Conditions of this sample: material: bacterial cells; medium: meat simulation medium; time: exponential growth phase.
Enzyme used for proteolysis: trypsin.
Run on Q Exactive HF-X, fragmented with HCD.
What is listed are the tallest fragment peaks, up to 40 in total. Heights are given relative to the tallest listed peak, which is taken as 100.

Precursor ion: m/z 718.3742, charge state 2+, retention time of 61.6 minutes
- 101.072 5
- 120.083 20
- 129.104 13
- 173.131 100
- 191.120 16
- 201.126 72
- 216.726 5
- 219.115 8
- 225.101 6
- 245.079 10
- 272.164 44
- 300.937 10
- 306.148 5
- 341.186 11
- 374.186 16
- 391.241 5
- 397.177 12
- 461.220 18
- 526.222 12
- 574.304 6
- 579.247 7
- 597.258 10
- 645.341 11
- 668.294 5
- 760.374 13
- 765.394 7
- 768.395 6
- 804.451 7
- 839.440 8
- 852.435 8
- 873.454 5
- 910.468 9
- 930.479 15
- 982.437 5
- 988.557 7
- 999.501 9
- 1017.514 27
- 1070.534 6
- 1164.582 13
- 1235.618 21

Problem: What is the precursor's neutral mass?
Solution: It is 1434.734 Da, since (m/z − 1.00728) × 2 gives that value.

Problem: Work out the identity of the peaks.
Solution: 120.083 is immonium F, 173.131 is a2, 201.126 is b2, 219.115 is y2-H2O, 225.101 is SH internal, 272.164 is b3, 306.148 is AFS internal, 374.186 is y3, 461.220 is y4, 574.304 is y5, 645.341 is y6, 760.374 is y7, 873.454 is y8, 930.479 is y9, 999.501 is y10-H2O, 1017.514 is y10, 1164.582 is y11, 1235.618 is y12

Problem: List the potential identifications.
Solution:
1. TVAFSGLDALSHAF (confidence 99%)

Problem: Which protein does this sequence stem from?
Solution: Aldehyde-alcohol dehydrogenase (adhE, A0AB35G039, Leuconostoc gelidum), residues 681 to 694.